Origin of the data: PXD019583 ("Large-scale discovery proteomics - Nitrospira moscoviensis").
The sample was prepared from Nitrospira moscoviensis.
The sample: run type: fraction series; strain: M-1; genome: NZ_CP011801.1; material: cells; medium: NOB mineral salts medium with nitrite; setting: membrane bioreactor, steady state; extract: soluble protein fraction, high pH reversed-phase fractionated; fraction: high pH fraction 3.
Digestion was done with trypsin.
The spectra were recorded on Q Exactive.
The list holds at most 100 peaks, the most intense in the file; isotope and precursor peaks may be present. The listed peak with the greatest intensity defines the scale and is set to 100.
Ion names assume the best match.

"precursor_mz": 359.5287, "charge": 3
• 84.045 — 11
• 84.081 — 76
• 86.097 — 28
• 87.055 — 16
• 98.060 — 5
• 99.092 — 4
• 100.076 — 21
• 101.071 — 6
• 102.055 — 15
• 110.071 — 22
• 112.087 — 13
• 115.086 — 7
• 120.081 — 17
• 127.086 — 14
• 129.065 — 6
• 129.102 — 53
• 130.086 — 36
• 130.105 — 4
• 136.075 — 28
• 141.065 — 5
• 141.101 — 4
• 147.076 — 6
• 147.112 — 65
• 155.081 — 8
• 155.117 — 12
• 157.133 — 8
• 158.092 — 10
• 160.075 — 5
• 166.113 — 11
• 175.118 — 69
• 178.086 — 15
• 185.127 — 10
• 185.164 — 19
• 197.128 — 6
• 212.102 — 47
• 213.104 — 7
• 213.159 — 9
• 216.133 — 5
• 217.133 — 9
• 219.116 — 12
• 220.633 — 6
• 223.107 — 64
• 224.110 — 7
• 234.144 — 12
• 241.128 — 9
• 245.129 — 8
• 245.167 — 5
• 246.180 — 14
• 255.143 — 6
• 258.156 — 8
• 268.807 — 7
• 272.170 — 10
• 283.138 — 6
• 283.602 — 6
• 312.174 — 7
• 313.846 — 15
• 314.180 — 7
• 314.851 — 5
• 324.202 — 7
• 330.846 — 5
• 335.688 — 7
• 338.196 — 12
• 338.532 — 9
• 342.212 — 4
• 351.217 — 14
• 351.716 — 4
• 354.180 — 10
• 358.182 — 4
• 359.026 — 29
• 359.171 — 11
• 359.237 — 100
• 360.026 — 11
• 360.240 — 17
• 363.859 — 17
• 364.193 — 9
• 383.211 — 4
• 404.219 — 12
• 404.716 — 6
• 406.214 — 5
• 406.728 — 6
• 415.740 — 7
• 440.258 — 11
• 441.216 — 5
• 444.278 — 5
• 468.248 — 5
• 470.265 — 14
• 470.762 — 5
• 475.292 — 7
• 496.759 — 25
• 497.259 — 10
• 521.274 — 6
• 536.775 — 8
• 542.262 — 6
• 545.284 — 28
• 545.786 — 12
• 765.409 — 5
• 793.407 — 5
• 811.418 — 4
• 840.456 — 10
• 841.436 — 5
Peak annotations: [(147.112, "y1"), (234.144, "y2"), (444.278, "y4"), (351.217, "y6++"), (415.740, "y7++"), (129.102, "y1-H2O"), (130.086, "y1-NH3"), (216.133, "y2-H2O"), (342.212, "y6-H2O++"), (406.728, "y7-H2O++"), (219.116, "a2"), (338.196, "prec-CH4SO+++"), (84.045, "imm. E-H2O"), (84.081, "imm. K-NH3"), (86.097, "imm. L/I"), (102.055, "imm. E"), (112.087, "imm. R-NH3"), (130.105, "y1-H2O 13C"), (338.532, "prec-CH4SO+++ 13C"), (351.716, "y6++ 13C")]
What it could be:
* M(+15.99)VETRPLSK: 99%
Monoisotopic mass: 1075.5696 Da | Precursor error: -4.9 ppm | Share of listed intensity explained: 28% | From protein: Small ribosomal subunit protein uS17 (rpsQ, A0A0K2G9L5) | Protein positions: 63-71 | Neutral mass: 1075.564 Da